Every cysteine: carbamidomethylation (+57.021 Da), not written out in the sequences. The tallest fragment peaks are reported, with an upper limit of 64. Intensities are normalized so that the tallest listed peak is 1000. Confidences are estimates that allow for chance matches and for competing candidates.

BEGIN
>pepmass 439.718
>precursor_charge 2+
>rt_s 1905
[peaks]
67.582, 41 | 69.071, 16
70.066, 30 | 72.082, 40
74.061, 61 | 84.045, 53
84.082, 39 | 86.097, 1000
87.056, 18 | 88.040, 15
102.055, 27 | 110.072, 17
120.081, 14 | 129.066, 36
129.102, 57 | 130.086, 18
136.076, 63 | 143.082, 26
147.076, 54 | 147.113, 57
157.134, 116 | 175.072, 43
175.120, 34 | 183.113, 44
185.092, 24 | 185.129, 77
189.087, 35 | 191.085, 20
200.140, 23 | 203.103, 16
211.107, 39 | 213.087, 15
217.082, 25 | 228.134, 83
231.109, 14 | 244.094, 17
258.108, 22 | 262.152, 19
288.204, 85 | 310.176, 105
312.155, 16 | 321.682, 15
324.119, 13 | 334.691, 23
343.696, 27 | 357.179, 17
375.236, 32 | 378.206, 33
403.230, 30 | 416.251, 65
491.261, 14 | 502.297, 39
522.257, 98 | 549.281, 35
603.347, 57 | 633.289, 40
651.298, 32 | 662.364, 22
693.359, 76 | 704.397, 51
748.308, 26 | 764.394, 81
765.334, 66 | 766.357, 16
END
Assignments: y1 +K (147.11), y2 +Y (310.18), y4 +PD (522.26), y5 +E (651.30), y6 +N (765.33), b2 +LN (228.13), b3 +E (357.18), y1-H2O (129.10), y1-NH3 (130.09), y5-H2O (633.29), y6-NH3 (748.31), b2-NH3 (211.11), a2 (200.14), internal PD-CO (185.09), internal PD (213.09), internal NE (244.09), imm(P) (70.07), imm(E-H2O) (84.05), imm(K-NH3) (84.08), imm(L/I) (86.10), imm(N) (87.06), imm(D) (88.04), imm(E) (102.06), imm(Y) (136.08)
Peptide matches:
1. LNEPDYK | 0.98
Formula: C39H59N9O14
Calculated monoisotopic mass: 877.4181 Da
Protein match: Fatty acid synthase (WBGene00108237, A0A2A6D0Q7)
Protein positions: 1522-1528
Protein's organism: Pristionchus pacificus
Order not shown by the fragments: P4-D5

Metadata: The study's record names Caenorhabditis briggsae and Pristionchus pacificus. Sample details: material: whole animals (gravid adults); genotype: wild type; treatment: IgG control (rabbit IgG); time: adult; extract: immunoprecipitation. The enzyme used for digestion was trypsin. Instrument: Q Exactive Plus; fragmentation: HCD.